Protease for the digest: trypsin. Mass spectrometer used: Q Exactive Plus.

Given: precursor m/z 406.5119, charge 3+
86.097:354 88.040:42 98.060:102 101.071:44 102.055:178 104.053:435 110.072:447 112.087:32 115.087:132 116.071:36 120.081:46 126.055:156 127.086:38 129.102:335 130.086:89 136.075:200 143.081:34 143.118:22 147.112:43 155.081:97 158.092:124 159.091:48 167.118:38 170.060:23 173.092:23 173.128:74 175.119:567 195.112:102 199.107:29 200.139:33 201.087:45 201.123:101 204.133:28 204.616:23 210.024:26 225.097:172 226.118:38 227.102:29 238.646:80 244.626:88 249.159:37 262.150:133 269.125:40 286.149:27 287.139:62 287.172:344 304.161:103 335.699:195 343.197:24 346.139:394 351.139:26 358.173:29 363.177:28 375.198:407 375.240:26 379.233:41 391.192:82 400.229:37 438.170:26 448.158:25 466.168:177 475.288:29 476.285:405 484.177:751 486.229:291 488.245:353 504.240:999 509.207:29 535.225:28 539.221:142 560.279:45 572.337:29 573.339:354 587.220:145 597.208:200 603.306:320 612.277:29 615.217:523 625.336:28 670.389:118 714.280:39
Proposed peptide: HSGSDMVEAER (very high, 99%)
Mods: none
Precursor mass error: -0.3 ppm
Matched intensity: 56%
Observed mass: 1216.514 Da
Cleavage: one end was not made by the enzyme
Stretches of unproven order: H1-S2, G3-D5
Interpreted peaks: 504.24 y4, 484.18 b5, 175.12 y1, 615.22 b6, 110.07 immonium H, 104.05 immonium M, 375.20 y3, 346.14 int(DMV), 603.31 y5, 486.23 y4-H2O, 597.21 b6-H2O, 102.06 immonium E, 466.17 b5-H2O, 225.10 b2, 587.22 a6, 158.09 y1-NH3, 304.16 y2, 201.09 int(EA), 88.04 immonium D, 714.28 b7, 112.09 immonium R-NH3, 358.17 y3-NH3, 286.15 y2-H2O, 351.14 b4-H2O, 173.09 int(EA-CO)